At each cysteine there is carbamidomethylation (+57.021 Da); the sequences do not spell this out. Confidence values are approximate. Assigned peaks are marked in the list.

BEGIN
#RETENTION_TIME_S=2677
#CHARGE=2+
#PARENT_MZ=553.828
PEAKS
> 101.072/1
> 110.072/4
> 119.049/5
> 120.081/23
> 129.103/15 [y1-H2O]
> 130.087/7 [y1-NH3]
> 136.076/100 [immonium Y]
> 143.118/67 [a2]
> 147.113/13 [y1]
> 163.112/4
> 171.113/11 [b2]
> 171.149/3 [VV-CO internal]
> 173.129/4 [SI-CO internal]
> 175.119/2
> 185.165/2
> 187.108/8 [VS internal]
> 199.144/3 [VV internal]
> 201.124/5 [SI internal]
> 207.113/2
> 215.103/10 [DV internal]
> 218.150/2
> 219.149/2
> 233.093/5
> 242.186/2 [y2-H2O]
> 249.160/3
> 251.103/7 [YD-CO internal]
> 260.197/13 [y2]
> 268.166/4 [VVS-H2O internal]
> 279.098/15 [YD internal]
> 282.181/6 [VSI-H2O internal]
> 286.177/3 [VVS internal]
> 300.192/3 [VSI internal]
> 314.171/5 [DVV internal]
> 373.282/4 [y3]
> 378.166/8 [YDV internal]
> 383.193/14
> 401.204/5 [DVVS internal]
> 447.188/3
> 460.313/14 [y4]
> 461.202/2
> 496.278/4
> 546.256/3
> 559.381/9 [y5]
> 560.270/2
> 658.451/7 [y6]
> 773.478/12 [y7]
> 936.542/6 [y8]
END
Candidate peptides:
* GLYDVVSILK (prob. 99%)
PTMs: none; Molecular formula: C52H87N11O15; Bond coverage: 8 of 9; Measured neutral mass: 1105.641 Da

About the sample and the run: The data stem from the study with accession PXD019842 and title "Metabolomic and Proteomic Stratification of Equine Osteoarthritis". Species of origin: Equus caballus. The sample: material: synovial fluid; extract: native (no depletion). The protease used was trypsin. Data acquired on Q Exactive.